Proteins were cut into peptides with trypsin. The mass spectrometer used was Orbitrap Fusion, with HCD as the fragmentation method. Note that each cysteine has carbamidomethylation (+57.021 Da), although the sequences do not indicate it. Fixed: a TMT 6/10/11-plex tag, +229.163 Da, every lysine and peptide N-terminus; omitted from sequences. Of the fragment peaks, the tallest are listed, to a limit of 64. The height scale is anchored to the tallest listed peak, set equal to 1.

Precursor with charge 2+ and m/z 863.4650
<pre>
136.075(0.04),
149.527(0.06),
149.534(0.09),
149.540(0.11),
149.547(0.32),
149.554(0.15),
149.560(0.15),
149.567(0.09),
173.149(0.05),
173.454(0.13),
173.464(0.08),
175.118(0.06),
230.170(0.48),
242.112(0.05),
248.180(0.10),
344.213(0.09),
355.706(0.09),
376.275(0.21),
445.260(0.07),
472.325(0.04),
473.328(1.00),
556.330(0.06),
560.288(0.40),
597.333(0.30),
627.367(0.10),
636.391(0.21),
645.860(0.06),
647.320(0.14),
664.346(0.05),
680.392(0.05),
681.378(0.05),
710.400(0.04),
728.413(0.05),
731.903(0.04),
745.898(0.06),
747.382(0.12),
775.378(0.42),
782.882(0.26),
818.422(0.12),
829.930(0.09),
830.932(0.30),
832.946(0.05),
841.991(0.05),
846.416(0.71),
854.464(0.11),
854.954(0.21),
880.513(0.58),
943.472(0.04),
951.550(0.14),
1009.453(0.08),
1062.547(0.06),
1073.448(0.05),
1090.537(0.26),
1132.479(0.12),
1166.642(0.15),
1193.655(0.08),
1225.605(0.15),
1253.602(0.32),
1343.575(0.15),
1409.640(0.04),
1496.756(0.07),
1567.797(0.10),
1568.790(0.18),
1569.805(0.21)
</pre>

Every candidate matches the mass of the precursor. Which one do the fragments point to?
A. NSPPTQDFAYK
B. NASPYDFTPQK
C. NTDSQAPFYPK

Answer: C, NTDSQAPFYPK.

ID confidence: 99%
Identified fragments:
  376.28 y1
  473.33 y2
  636.39 y3
  880.51 y5
  951.55 y6
  1166.64 y8
  344.21 b1
  445.26 b2
  560.29 b3
  647.32 b4
  775.38 b5
  846.42 b6
  943.47 b7
  1090.54 b8
  1253.60 b9
  747.38 a5
  818.42 a6
  1062.55 a8
  1225.61 a9
  854.46 prec-H2O 2+
  854.95 prec-NH3 2+
  136.08 immonium Y
  230.17 tag ion